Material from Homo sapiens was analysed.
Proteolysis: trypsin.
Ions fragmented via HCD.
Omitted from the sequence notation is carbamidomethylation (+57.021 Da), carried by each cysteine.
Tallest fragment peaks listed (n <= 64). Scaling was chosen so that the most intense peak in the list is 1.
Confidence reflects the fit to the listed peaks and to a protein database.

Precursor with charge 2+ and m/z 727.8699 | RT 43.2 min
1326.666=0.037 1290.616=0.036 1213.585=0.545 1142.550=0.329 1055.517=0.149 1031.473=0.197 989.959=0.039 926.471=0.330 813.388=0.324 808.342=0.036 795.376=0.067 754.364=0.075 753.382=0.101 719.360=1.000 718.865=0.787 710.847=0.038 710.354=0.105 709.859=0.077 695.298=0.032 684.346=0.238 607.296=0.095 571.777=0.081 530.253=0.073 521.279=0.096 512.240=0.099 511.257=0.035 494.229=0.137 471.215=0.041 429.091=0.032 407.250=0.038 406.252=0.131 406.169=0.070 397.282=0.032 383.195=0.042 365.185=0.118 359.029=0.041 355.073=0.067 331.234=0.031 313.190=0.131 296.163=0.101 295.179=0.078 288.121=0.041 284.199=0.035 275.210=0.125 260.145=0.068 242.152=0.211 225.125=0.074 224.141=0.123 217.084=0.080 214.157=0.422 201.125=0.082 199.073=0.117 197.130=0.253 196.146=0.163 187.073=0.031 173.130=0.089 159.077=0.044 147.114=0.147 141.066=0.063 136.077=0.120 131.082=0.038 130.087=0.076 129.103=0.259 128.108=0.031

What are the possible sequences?
QLASELEYDMKK (99%)

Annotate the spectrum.
precursor-NH3²⁺ = 719.36, precursor-H2O²⁺ = 718.87, y10 = 1213.59, a2 = 214.16, y7 = 926.47, y9 = 1142.55, y6 = 813.39, y1-H2O = 129.10, y5 = 684.35, b2 = 242.15, b9-H2O = 1031.47, y8 = 1055.52, y1 = 147.11, y3 = 406.25, b3 = 313.19, y2 = 275.21, b2-H2O = 224.14, Y immonium = 136.08, internal-SE-H2O = 199.07, b7-H2O = 753.38, b3-NH3 = 296.16, b5-NH3 = 512.24, y4 = 521.28, y10²⁺ = 607.30, y9²⁺ = 571.78, internal-SE = 217.08, b3-H2O = 295.18, y1-NH3 = 130.09, b7-NH3 = 754.36, b2-NH3 = 225.13, internal-MK = 260.15, y6-H2O = 795.38, internal-AS-H2O = 141.07, internal-AS = 159.08, b4-NH3 = 383.20, internal-ASE = 288.12, internal-AS-CO = 131.08, y11 = 1326.67, b11-H2O = 1290.62, b5-H2O = 511.26

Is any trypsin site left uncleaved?
After K11; 1 in total.

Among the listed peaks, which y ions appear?
y1, y2, y3, y4, y5, y6, y7, y8, y9, y10 and y11.